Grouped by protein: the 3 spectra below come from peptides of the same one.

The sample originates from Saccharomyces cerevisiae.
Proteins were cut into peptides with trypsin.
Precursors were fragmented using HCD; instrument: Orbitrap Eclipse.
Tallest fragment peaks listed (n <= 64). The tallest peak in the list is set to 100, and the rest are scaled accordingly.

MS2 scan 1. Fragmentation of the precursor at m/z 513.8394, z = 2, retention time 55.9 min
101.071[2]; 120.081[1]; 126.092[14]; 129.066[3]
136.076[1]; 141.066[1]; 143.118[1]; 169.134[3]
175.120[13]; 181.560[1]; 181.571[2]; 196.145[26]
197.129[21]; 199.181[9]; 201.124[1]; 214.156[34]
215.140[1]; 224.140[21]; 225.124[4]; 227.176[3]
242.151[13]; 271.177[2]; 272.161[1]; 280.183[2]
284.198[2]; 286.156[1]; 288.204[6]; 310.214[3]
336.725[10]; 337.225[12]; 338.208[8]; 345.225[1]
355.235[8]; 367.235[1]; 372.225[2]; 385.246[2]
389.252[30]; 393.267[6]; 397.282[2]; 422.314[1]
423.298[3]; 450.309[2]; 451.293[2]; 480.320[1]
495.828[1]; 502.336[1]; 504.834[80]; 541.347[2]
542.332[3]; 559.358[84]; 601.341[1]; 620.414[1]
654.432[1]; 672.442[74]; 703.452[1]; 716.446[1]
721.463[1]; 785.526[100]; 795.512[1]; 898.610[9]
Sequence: QLLIK[Acetyl]TIR
Posterior probability: 99%
Marked peaks:
m/z 175.120: y1
m/z 288.204: y2
m/z 389.252: y3
m/z 559.358: y4
m/z 280.183: y4^2+
m/z 672.442: y5
m/z 336.725: y5^2+
m/z 785.526: y6
m/z 393.267: y6^2+
m/z 898.610: y7
m/z 242.151: b2
m/z 355.235: b3
m/z 271.177: y2-NH3
m/z 372.225: y3-NH3
m/z 541.347: y4-H2O
m/z 542.332: y4-NH3
m/z 654.432: y5-H2O
m/z 224.140: b2-H2O
m/z 225.124: b2-NH3
m/z 337.225: b3-H2O
m/z 338.208: b3-NH3
m/z 450.309: b4-H2O
m/z 451.293: b4-NH3
m/z 620.414: b5-H2O
m/z 721.463: b6-H2O
m/z 101.071: a1
m/z 214.156: a2
m/z 504.834: precursor-H2O^2+
m/z 197.129: internal-TI-H2O
m/z 199.181: internal-LL-CO
m/z 215.140: internal-TI
m/z 227.176: internal-LL
m/z 272.161: internal-K[Acetyl]T
m/z 284.198: internal-IK[Acetyl]
m/z 367.235: internal-IK[Acetyl]T-H2O
m/z 385.246: internal-IK[Acetyl]T
m/z 397.282: internal-LIK[Acetyl]
m/z 126.092: imm(K(ac)-NH3)
m/z 143.118: imm(K(ac))

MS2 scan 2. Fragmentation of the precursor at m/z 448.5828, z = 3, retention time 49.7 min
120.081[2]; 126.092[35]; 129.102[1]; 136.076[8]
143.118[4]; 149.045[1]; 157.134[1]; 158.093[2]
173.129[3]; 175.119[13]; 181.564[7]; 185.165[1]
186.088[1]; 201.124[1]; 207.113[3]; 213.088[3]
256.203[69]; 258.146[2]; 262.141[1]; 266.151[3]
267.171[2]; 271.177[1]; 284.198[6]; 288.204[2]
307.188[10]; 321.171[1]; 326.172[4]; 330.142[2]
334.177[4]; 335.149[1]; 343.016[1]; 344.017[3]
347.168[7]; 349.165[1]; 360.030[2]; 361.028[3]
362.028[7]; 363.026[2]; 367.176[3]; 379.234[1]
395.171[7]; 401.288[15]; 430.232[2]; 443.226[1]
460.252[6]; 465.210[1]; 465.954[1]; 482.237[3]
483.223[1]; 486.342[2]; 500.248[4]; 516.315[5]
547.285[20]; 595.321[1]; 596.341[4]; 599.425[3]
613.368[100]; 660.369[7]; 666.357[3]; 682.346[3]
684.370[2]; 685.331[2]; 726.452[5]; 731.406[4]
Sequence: SK[Acetyl]GQGLALSLGDR
Posterior probability: 85%
Other candidates: [Acetyl]-SKGQGLALSLGDR [15%]
Marked peaks (best match):
m/z 175.119: y1
m/z 347.168: y3
m/z 460.252: y4
m/z 547.285: y5
m/z 660.369: y6
m/z 731.406: y7
m/z 258.146: b2
m/z 443.226: b4
m/z 500.248: b5
m/z 684.370: b7
m/z 158.093: y1-NH3
m/z 330.142: y3-NH3
m/z 482.237: b5-H2O
m/z 483.223: b5-NH3
m/z 595.321: b6-H2O
m/z 666.357: b7-H2O
m/z 334.177: b7-NH3^2+
m/z 126.092: imm(K(ac)-NH3)
m/z 143.118: imm(K(ac))

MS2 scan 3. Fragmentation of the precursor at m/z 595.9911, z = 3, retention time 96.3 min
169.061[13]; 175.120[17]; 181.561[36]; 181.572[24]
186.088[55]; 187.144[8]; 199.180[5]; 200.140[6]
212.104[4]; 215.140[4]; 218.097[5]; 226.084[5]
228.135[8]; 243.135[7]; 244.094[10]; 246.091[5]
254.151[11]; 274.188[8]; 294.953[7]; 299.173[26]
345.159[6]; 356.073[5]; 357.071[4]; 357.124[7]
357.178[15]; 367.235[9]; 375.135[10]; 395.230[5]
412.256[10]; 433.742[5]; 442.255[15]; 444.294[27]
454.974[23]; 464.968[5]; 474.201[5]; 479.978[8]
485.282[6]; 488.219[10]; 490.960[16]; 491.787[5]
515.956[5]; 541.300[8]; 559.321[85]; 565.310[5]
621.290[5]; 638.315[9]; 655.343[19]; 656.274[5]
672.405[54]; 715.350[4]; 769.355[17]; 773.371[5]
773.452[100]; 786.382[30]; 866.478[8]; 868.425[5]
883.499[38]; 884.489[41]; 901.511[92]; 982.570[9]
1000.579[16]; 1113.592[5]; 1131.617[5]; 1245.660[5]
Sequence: ANILENMVQTLDK[Acetyl]VR
Posterior probability: 99%
Marked peaks:
m/z 175.120: y1
m/z 274.188: y2
m/z 444.294: y3
m/z 559.321: y4
m/z 672.405: y5
m/z 773.452: y6
m/z 901.511: y7
m/z 1000.579: y8
m/z 1131.617: y9
m/z 1245.660: y10
m/z 186.088: b2
m/z 299.173: b3
m/z 412.256: b4
m/z 541.300: b5
m/z 655.343: b6
m/z 786.382: b7
m/z 883.499: y7-H2O
m/z 884.489: y7-NH3
m/z 442.255: y7-H2O^2+
m/z 982.570: y8-H2O
m/z 491.787: y8-H2O^2+
m/z 169.061: b2-NH3
m/z 395.230: b4-NH3
m/z 638.315: b6-NH3
m/z 769.355: b7-NH3
m/z 868.425: b8-NH3
m/z 187.144: internal-TL-CO
m/z 200.140: internal-NI-CO
m/z 215.140: internal-TL
m/z 218.097: internal-NM-CO
m/z 226.084: internal-EN-H2O
m/z 228.135: internal-NI
m/z 243.135: internal-LE
m/z 244.094: internal-EN
m/z 246.091: internal-NM
m/z 345.159: internal-NMV
m/z 357.124: internal-ENM-H2O
m/z 357.178: internal-LEN
m/z 375.135: internal-ENM
m/z 474.201: internal-ENMV
m/z 488.219: internal-LENM

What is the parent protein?
Coatomer subunit beta (SEC26, P41810).

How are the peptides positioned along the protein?
QLLIKTIR (382-389), ANILENMVQTLDKVR (437-451), SKGQGLALSLGDR (945-957).

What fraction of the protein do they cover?
The peptides include 36 of the 973 residues of the protein (4%).